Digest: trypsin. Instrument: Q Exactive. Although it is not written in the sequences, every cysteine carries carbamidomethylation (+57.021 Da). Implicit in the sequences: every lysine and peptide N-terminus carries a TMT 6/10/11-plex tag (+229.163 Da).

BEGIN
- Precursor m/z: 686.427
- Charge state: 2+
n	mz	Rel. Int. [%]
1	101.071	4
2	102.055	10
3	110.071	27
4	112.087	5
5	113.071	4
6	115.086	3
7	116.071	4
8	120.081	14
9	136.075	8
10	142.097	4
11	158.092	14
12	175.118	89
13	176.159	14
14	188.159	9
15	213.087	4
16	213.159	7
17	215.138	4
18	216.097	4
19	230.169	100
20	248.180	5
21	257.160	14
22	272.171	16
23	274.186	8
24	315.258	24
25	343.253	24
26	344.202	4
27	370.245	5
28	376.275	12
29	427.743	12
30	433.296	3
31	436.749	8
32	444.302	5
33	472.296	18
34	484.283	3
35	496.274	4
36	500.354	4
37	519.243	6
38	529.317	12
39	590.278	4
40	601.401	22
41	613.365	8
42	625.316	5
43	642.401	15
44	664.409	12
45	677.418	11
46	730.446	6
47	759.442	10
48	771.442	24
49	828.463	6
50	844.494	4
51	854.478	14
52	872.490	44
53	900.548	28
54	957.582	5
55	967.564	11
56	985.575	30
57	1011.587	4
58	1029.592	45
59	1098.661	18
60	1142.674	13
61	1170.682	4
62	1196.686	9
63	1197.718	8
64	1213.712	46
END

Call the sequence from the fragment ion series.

Precursor (2+) at m/z 686.427: neutral mass 1370.839 Da.

Reading the y ions from the C-terminus, with water plus a proton (19.018) as the start:
y1 175.118: +156.100 = R
y2 274.186: +99.068 = V
y4 500.354: +226.168 = tentatively L/I + L/I
y5 601.401: +101.047 = T
y6 730.446: +129.045 = E
y8 900.548: +170.102 = a gap, perhaps A + V, or G + L/I
y9 1029.592: +129.044 = E
Last y -> MH+ (whole peptide): 342.25 = L/I with the terminal +229.16

b series, read from the N-terminus, starting from a proton (1.007):
b1 343.253: +342.246 = L/I with the terminal +229.16
b2 472.296: +129.043 = E
b3 529.317: +57.021 = G
b4 642.401: +113.084 = L/I
b5 771.442: +129.041 = E
b6 872.490: +101.048 = T
b7 985.575: +113.085 = L/I
b8 1098.661: +113.086 = L/I
b9 1197.718: +99.057 = V
Whole peptide (MH+, less water) minus the last b ion: 156.12 = R

Record: peptide IEGIETIIVR, matched; mass 1370.834 Da, calculated. The ladders do not distinguish L from I.

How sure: 99%
Peak assignments: 175.118 [y1], 274.186 [y2], 500.354 [y4], 601.401 [y5], 730.446 [y6], 900.548 [y8], 1029.592 [y9], 343.253 [b1], 472.296 [b2], 529.317 [b3], 642.401 [b4], 771.442 [b5], 872.490 [b6], 985.575 [b7], 1098.661 [b8], 1197.718 [b9], 158.092 [y1-NH3], 257.160 [y2-NH3], 370.245 [y3-NH3], 1011.587 [y9-H2O], 854.478 [b6-H2O], 967.564 [b7-H2O], 315.258 [a1], 444.302 [a2], 844.494 [a6], 957.582 [a7], 677.418 [p-H2O²⁺], 213.159 [int(IV)], 215.138 [int(TI)], 102.055 [imm(E)], 112.087 [imm(R-NH3)], 230.169 [cleaved tag]